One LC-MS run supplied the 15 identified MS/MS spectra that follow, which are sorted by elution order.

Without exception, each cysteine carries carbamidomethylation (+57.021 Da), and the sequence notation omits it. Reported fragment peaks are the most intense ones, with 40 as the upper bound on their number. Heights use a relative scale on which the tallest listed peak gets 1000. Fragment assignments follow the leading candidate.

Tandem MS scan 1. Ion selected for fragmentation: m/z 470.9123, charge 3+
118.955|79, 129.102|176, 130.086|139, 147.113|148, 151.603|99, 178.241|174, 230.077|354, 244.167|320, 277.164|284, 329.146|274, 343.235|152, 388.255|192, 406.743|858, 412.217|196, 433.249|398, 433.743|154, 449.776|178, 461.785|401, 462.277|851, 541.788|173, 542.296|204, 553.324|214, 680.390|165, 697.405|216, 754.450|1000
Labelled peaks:
* 129.102 = y1-H2O+
* 130.086 = y1-NH3+
* 147.113 = y1+
* 230.077 = b2+
* 329.146 = b3+
* 343.235 = y3+
* 412.217 = internal PADK
* 433.249 = y8-NH3++
* 754.450 = y7+
Rank 1: NDVAEQPADKPVK
Confidence in the match: highly likely, 90%
Other candidates: -
Modified residues: none
Theoretical neutral mass: 1409.7151 Da
Mass error: +0.0 ppm
Explained intensity: 38%

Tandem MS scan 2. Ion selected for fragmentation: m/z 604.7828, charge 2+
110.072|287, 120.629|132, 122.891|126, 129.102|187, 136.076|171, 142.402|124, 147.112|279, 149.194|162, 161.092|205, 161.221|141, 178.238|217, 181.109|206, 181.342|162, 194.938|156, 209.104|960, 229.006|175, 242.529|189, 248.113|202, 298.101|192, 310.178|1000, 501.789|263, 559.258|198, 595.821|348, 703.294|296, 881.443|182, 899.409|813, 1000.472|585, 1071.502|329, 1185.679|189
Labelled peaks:
* 110.072 = Imm-H
* 129.102 = y1-H2O+
* 136.076 = Imm-Y
* 147.112 = y1+
* 181.109 = a2+
* 209.104 = b2+
* 310.178 = y2+
* 703.294 = y5+
* 899.409 = y7+
* 1000.472 = y8+
* 1071.502 = y9+
Rank 1: HATPVDYDYK
Confidence in the match: almost certain, 99%
Other candidates: -
Modified residues: none
Theoretical neutral mass: 1207.5510 Da
Mass error: +0.1 ppm
Explained intensity: 60%

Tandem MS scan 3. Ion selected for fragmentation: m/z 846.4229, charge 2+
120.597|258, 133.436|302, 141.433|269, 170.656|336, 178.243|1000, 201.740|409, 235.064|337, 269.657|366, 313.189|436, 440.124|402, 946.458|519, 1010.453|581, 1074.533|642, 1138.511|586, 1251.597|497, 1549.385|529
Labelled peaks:
* 313.189 = b3+
* 946.458 = y9-CH4SO+
* 1010.453 = y9+
* 1138.511 = y10+
* 1251.597 = y11+
Rank 1: LAQQLQTANM[Oxidation]SDSIR
Confidence in the match: highly likely, 90%
Other candidates: -
Modified residues: oxidation on M10
Theoretical neutral mass: 1690.8308 Da
Mass error: +0.2 ppm
Explained intensity: 35%

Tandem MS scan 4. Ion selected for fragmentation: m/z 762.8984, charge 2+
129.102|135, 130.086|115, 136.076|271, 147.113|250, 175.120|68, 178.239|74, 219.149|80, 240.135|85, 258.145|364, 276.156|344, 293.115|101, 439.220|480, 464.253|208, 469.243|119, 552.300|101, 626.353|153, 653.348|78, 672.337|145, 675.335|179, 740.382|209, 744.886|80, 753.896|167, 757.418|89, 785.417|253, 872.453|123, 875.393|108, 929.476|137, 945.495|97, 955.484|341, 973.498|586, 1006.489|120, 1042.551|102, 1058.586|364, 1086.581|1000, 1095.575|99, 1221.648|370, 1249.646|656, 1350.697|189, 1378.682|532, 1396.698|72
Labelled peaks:
* 129.102 = y1-H2O+
* 130.086 = y1-NH3+
* 136.076 = Imm-Y
* 147.113 = y1+
* 258.145 = y2-H2O+
* 276.156 = y2+
* 293.115 = internal YE
* 439.220 = y3+
* 552.300 = y4+
* 626.353 = y10++
* 653.348 = y5+
* 672.337 = b6+
* 740.382 = y6+
* 753.896 = precursor-H2O++
* 757.418 = a7+
* 785.417 = b7+
* 872.453 = b8+
* 955.484 = b9-H2O+
* 973.498 = b9+
* 1058.586 = a10+
* 1086.581 = b10+
* 1221.648 = a11+
* 1249.646 = b11+
* 1350.697 = a12+
* 1378.682 = b12+
Rank 1: SADREIISTLYEK
Confidence in the match: almost certain, 99%
Other candidates: -
Modified residues: none
Theoretical neutral mass: 1523.7831 Da
Mass error: -0.6 ppm
Explained intensity: 82%

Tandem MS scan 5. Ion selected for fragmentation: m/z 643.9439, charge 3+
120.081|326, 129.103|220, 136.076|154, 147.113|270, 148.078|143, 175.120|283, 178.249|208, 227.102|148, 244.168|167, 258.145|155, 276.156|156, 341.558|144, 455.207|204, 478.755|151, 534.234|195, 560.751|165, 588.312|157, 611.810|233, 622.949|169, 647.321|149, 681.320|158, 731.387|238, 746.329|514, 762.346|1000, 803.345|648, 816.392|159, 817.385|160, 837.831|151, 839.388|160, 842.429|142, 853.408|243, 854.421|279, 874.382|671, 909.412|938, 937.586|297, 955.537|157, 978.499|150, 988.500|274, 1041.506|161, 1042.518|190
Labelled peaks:
* 120.081 = Imm-F
* 129.103 = y1-H2O+
* 147.113 = y1+
* 227.102 = internal PE
* 258.145 = y2-H2O+
* 276.156 = y2+
* 455.207 = b7++
* 534.234 = b4+
* 647.321 = b5+
* 746.329 = y6+
* 762.346 = b6+
* 803.345 = y7+
* 874.382 = y8+
* 909.412 = b7+
Rank 1: FRDDLDFM[Oxidation]AGPEEDEK
Confidence in the match: almost certain, 99%
Other candidates: -
Modified residues: oxidation on M8
Theoretical neutral mass: 1928.8098 Da
Mass error: +0.0 ppm
Explained intensity: 53%

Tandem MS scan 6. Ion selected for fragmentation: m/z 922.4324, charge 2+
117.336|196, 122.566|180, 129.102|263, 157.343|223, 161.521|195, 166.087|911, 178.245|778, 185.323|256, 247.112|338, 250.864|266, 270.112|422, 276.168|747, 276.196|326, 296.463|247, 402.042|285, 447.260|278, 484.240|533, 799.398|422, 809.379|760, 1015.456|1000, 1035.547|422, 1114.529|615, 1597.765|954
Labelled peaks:
* 247.112 = b2+
* 270.112 = internal PGD
* 276.168 = y2+
* 484.240 = internal PGDTL
* 1015.456 = y8+
* 1114.529 = y9+
* 1597.765 = y14+
Rank 1: VM[Oxidation]PGDTLVTTCVYDTR
Confidence in the match: highly likely, 90%
Other candidates: -
Modified residues: oxidation on M2
Theoretical neutral mass: 1842.8492 Da
Mass error: +0.6 ppm
Explained intensity: 43%

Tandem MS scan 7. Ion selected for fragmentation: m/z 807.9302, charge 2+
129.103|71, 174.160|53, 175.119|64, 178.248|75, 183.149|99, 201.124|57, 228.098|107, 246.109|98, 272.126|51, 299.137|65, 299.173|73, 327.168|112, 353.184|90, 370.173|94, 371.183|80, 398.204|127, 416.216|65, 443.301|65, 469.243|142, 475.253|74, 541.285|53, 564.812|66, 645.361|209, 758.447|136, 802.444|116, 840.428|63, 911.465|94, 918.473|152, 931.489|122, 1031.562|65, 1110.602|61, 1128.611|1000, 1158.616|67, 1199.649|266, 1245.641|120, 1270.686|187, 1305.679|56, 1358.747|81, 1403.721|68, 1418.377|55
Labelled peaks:
* 129.103 = y1-H2O+
* 201.124 = y2-NH3+
* 228.098 = b3-H2O+
* 246.109 = b3+
* 272.126 = internal EAA
* 327.168 = b4-H2O+
* 398.204 = b5-H2O+
* 416.216 = b5+
* 469.243 = b6-H2O+
* 475.253 = y5+
* 541.285 = internal PLCIG
* 564.812 = y11++
* 645.361 = y7+
* 758.447 = y8+
* 918.473 = y9+
* 1031.562 = y10+
* 1110.602 = y11-H2O+
* 1128.611 = y11+
* 1199.649 = y12+
* 1270.686 = y13+
Rank 1: SGTVAAPLCIGLGEAAK
Confidence in the match: almost certain, 99%
Other candidates: -
Modified residues: only the fixed ones
Theoretical neutral mass: 1613.8447 Da
Mass error: +0.7 ppm
Explained intensity: 66%

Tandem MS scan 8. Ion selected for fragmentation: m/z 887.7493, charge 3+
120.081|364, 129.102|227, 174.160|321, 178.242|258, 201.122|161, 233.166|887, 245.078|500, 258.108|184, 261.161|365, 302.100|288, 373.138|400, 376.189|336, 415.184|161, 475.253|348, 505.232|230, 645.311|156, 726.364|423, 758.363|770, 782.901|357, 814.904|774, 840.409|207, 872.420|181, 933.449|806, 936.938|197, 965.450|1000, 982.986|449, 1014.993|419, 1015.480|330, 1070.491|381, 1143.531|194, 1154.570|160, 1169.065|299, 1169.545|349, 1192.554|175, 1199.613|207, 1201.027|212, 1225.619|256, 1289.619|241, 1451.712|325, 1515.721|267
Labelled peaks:
* 120.081 = Imm-F
* 129.102 = y1-H2O+
* 233.166 = a2+
* 245.078 = internal DE
* 258.108 = internal EQ
* 261.161 = b2+
* 302.100 = internal GED
* 373.138 = internal DEQ
* 376.189 = b3+
* 415.184 = internal GEDL
* 475.253 = y4+
* 505.232 = b4+
* 645.311 = y11++
* 726.364 = y13-CH4SO++
* 758.363 = y13++
* 782.901 = y14-CH4SO++
* 814.904 = y14++
* 872.420 = y15++
* 933.449 = y17-CH4SO++
* 936.938 = y16++
* 965.450 = y17++
* 982.986 = y18-CH4SO++
* 1014.993 = y18++
* 1070.491 = y19-NH3++
* 1143.531 = y20++
* 1192.554 = y10+
* 1225.619 = y11-CH4SO+
* 1289.619 = y11+
* 1451.712 = y13-CH4SO+
* 1515.721 = y13+
Rank 1: FLDEQVGEDLPEPVRAEM[Oxidation]DAQEK
Confidence in the match: almost certain, 99%
Other candidates: -
Modified residues: oxidation on M18
Theoretical neutral mass: 2660.2276 Da
Mass error: -0.6 ppm
Explained intensity: 82%

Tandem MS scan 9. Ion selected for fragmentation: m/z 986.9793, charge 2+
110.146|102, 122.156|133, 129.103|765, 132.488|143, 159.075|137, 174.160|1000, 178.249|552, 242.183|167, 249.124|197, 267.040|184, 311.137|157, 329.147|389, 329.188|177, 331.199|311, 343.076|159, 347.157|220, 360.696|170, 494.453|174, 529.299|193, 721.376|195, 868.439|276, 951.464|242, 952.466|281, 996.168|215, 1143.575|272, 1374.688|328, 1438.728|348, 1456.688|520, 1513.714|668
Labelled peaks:
* 129.103 = y1-H2O+
* 329.147 = b4-H2O+
* 329.188 = y3-H2O+
* 347.157 = b4+
* 721.376 = y7+
* 868.439 = y8+
* 1143.575 = y10+
* 1456.688 = y13+
* 1513.714 = y14+
Rank 1: STTGIGPESFQFTSSVEAK
Confidence in the match: highly likely, 90%
Other candidates: -
Modified residues: none
Theoretical neutral mass: 1971.9426 Da
Mass error: +0.8 ppm
Explained intensity: 40%

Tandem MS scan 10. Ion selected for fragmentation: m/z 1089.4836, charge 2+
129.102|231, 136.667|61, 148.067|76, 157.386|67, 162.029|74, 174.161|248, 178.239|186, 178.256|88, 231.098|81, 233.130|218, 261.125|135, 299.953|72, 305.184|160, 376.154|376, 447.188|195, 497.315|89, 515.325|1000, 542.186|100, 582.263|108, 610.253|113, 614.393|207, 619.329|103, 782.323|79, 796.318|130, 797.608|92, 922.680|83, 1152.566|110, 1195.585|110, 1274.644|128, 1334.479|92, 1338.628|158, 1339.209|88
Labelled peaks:
* 129.102 = y1-H2O+
* 231.098 = b2+
* 305.184 = y3+
* 376.154 = internal PYD
* 447.188 = internal PYDA
* 497.315 = y5-H2O+
* 515.325 = y5+
* 610.253 = internal PYDAY
* 614.393 = y6+
* 1152.566 = y10+
* 1338.628 = y12+
Rank 1: TEPYDAYADM[Oxidation]EFDVPIGTK
Confidence in the match: highly likely, 90%
Other candidates: -
Modified residues: oxidation on M10
Theoretical neutral mass: 2176.9511 Da
Mass error: +0.7 ppm
Explained intensity: 54%

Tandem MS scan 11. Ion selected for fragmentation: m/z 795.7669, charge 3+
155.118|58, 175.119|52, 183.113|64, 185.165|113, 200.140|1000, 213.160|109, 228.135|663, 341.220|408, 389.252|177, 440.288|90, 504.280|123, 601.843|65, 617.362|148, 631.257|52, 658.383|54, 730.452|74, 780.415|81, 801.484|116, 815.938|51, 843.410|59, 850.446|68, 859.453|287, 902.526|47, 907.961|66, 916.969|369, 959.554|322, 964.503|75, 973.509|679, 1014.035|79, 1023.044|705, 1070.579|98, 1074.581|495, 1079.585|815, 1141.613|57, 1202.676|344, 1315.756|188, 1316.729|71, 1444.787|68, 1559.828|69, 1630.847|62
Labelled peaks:
* 175.119 = y1+
* 185.165 = internal IV-CO
* 200.140 = a2+
* 213.160 = internal IV
* 228.135 = b2+
* 341.220 = b3+
* 389.252 = y3+
* 440.288 = b4+
* 504.280 = y4+
* 601.843 = y11++
* 617.362 = y5+
* 658.383 = y12++
* 730.452 = y6+
* 780.415 = y14++
* 801.484 = y7+
* 815.938 = y15++
* 850.446 = y16-H2O++
* 859.453 = y16++
* 902.526 = y8+
* 907.961 = y17-H2O++
* 916.969 = y17++
* 959.554 = y9+
* 964.503 = y18-H2O++
* 973.509 = y18++
* 1014.035 = y19-H2O++
* 1023.044 = y19++
* 1070.579 = y20-H2O++
* 1074.581 = y10+
* 1079.585 = y20++
* 1202.676 = y11+
* 1315.756 = y12+
* 1444.787 = y13+
* 1559.828 = y14+
Rank 1: NIIVIDSADELKDGTAIIDTIR
Confidence in the match: almost certain, 99%
Other candidates: -
Modified residues: none
Theoretical neutral mass: 2384.2799 Da
Mass error: -0.4 ppm
Explained intensity: 95%

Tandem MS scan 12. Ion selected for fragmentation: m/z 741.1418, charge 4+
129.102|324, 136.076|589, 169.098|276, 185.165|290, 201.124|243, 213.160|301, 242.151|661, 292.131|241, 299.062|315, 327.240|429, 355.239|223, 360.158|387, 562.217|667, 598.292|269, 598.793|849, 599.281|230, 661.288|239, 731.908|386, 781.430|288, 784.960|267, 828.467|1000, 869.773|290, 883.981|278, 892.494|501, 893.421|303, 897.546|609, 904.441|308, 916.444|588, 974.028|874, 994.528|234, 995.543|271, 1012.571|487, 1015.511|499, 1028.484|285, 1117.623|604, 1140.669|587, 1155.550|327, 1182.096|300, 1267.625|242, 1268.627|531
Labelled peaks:
* 129.102 = y1-H2O+
* 136.076 = Imm-Y
* 185.165 = internal VL-CO
* 201.124 = internal TV
* 213.160 = internal VL
* 242.151 = b3+
* 292.131 = internal YQ
* 327.240 = a4+
* 355.239 = b4+
* 360.158 = internal PFD
* 562.217 = internal PFDSD
* 661.288 = internal PFDSDV
* 784.960 = y14++
* 828.467 = y15++
* 869.773 = y23+++
* 883.981 = y16-NH3++
* 892.494 = y16++
* 897.546 = y8+
* 916.444 = b9+
* 974.028 = y17++
* 995.543 = y9-NH3+
* 1012.571 = y9+
* 1015.511 = b10+
* 1140.669 = y10+
* 1182.096 = y21++
Rank 1: IAGLPFDSDVYQSDLTVKDPELQAVLK
Confidence in the match: highly likely, 90%
Other candidates: -
Modified residues: none
Theoretical neutral mass: 2960.5383 Da
Mass error: -0.1 ppm
Explained intensity: 67%

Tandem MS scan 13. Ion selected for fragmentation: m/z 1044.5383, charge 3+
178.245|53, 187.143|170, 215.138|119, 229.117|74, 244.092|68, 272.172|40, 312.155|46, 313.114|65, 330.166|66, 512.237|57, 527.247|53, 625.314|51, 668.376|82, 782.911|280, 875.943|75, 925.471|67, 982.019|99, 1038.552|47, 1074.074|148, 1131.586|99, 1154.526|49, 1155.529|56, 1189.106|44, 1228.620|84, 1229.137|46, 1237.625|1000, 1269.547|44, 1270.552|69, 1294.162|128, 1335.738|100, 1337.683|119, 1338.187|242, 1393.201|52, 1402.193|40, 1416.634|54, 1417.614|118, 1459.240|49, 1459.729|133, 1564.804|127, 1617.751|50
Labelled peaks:
* 187.143 = a2+
* 215.138 = b2+
* 229.117 = internal LD
* 244.092 = internal DQ
* 272.172 = y2+
* 312.155 = b3-H2O+
* 330.166 = b3+
* 527.247 = b5-H2O+
* 625.314 = internal PDDAIL
* 668.376 = y12++
* 782.911 = y15++
* 875.943 = y17++
* 925.471 = y18++
* 982.019 = y19++
* 1038.552 = y20++
* 1074.074 = y21++
* 1131.586 = y22++
* 1189.106 = y23++
* 1228.620 = y24-H2O++
* 1229.137 = y24-NH3++
* 1237.625 = y24++
* 1294.162 = y25++
* 1335.738 = y12+
* 1337.683 = y26++
* 1338.187 = y26++ isotope
* 1393.201 = y27-NH3++
* 1459.240 = y28++
* 1459.729 = y28++ isotope
* 1564.804 = y15+
Rank 1: TLDQSLPDDAILVADGGDFVGSAAYIVRPR
Confidence in the match: almost certain, 99%
Other candidates: -
Modified residues: none
Theoretical neutral mass: 3130.5935 Da
Mass error: -0.1 ppm
Explained intensity: 85%

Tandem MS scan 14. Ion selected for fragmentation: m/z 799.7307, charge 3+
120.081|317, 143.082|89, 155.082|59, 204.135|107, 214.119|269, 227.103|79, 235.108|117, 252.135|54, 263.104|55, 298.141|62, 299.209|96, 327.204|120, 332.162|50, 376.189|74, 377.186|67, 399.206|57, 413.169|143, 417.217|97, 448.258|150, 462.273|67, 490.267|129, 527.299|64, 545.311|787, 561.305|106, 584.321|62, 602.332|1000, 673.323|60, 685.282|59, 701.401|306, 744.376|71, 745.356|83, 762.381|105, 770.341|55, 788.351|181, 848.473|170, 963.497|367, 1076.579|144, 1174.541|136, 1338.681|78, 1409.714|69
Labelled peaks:
* 120.081 = Imm-F
* 143.082 = b2+
* 155.082 = internal GP
* 204.135 = y2+
* 214.119 = b3+
* 227.103 = internal PE
* 235.108 = internal YA
* 252.135 = internal GPP
* 263.104 = internal DF
* 298.141 = internal PEA
* 299.209 = a4+
* 327.204 = b4+
* 376.189 = internal DFL
* 399.206 = internal GPPF
* 413.169 = internal PEAD
* 448.258 = y4+
* 462.273 = a5+
* 490.267 = b5+
* 545.311 = y5+
* 561.305 = b6+
* 602.332 = y6+
* 673.323 = internal PEADFL
* 701.401 = y7+
* 744.376 = b8-H2O+
* 745.356 = b8-NH3+
* 762.381 = b8+
* 848.473 = y8+
* 963.497 = y9+
* 1076.579 = y10+
* 1174.541 = b12+
* 1338.681 = y12+
* 1409.714 = y13+
Rank 1: AAALYASNPEADFLDFVGPPFGK
Confidence in the match: almost certain, 99%
Other candidates: -
Modified residues: none
Theoretical neutral mass: 2396.1689 Da
Mass error: +0.6 ppm
Explained intensity: 90%

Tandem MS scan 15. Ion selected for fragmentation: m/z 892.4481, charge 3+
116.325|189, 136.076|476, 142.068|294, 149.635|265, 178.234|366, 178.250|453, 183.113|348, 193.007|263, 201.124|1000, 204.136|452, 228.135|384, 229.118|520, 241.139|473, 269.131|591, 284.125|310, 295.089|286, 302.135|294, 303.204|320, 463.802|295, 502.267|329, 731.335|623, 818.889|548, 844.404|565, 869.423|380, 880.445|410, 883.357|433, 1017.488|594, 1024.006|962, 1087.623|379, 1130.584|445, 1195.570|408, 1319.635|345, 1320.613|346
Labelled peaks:
* 201.124 = a2+
* 204.136 = y2+
* 229.118 = b2+
* 284.125 = internal VDS-H2O
* 302.135 = internal VDS
* 303.204 = y3+
* 844.404 = b8+
* 880.445 = y8+
* 1017.488 = y9+
* 1024.006 = y18++
* 1130.584 = y10+
Rank 1: EVVDSVTNNDIIM[Oxidation]VLHSFDLDVGK
Confidence in the match: highly likely, 90%
Other candidates: -
Modified residues: oxidation on M13
Theoretical neutral mass: 2674.3160 Da
Mass error: +2.4 ppm
Explained intensity: 41%

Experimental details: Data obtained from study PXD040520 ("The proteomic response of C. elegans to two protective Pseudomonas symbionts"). In terms of species, the sample is from Caenorhabditis elegans. The study asks how two protective Pseudomonas isolates from the natural C. elegans microbiota change the host proteome. Wild-type worms were raised on peptone-free medium plates with lawns of P. lurida MYb11, P. fluorescens MYb115 or the control E. coli OP50, and were harvested as young adults, with four biological replicates per diet. Sample details: material: whole body; genotype: wild type; treatment: Escherichia coli OP50 (control); time: 12 h post L4 (young adult); medium: peptone-free medium plates. enzyme=trypsin. Instrument: Orbitrap Fusion Lumos; fragmentation: HCD.